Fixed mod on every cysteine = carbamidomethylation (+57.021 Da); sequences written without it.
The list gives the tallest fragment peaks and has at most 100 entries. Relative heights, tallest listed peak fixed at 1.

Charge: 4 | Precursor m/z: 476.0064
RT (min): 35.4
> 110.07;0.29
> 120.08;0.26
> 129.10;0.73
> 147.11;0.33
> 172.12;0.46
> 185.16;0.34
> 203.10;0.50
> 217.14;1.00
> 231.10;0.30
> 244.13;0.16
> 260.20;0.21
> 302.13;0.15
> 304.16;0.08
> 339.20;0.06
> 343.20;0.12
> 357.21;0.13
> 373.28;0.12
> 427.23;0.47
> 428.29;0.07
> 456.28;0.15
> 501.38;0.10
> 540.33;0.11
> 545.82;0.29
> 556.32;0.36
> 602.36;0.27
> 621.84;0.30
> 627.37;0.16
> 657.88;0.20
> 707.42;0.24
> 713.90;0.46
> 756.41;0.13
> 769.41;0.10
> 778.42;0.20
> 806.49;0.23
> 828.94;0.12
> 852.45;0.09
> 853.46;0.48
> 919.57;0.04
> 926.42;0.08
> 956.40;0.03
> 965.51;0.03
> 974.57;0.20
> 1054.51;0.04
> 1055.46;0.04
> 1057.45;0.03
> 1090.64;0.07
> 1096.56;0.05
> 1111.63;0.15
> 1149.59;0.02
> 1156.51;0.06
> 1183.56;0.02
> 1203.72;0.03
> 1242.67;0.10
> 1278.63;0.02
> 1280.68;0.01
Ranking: {"MLTEAIMHDCVVKLLK": "secure, 99%"}
Calculated mass: 1899.9984 Da; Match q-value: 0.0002
Fragment annotation:
y1 +K	147.11
y2 +L	260.20
y3 +L	373.28
y4 +K	501.38
y8	974.57
y9 +H	1111.63
y9++	556.32
y10 +M	1242.67
y10++	621.84
y12++ +AI	713.90
y13++ +E	778.42
y14++ +T	828.94
y1-H2O	129.10
y13-H2O++	769.41
a2	217.14
internal TEA	302.13
imm H	110.07

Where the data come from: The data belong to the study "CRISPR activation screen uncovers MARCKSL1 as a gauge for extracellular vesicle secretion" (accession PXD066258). Sample: Homo sapiens. The peptides result from digestion with trypsin. Fragmentation used: HCD.